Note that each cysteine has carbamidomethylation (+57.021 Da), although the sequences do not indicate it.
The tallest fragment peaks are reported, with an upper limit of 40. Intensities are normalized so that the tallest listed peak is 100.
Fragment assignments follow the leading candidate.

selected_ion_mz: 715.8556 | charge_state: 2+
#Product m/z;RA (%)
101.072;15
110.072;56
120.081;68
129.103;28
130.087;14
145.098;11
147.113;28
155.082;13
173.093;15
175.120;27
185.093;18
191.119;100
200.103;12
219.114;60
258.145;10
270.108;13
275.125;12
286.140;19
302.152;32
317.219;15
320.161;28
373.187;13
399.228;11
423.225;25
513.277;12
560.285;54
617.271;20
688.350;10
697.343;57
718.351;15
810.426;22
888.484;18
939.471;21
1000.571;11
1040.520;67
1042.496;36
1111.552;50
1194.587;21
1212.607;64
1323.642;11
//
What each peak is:
* 110.072 = Imm-H
* 120.081 = Imm-F
* 129.103 = y1-H2O
* 130.087 = y1-NH3
* 145.098 = TA-CO internal
* 147.113 = y1
* 155.082 = TA-H2O internal
* 173.093 = TA internal
* 191.119 = a2
* 219.114 = b2
* 258.145 = y2-H2O
* 275.125 = HH internal
* 302.152 = b3-H2O
* 320.161 = b3
* 373.187 = b4-H2O
* 423.225 = y3
* 560.285 = y4
* 697.343 = y5
* 810.426 = y6
* 939.471 = y7
* 1040.520 = y8
* 1111.552 = y9
* 1194.587 = y10-H2O
* 1212.607 = y10
Potential peptides:
  AFTATEIHHFEK	almost certain, 99%
Calculated monoisotopic mass: 1429.6990 Da
Bond coverage: 9 of 11
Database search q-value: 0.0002
Protein: Aminodeoxyfutalosine synthase (mqnE1, A0ABY3Z389)
Position in protein: 145-156
Protein's organism: Streptomyces rimosus
Order taken from the database: A1-F2, F10-E11

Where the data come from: Derived from Streptomyces rimosus subsp. rimosus. Proteolytic enzyme: trypsin. MS/MS acquired on Q Exactive HF. Multiply charged fragments may be listed at their singly charged m/z, since the data were charge-deconvoluted.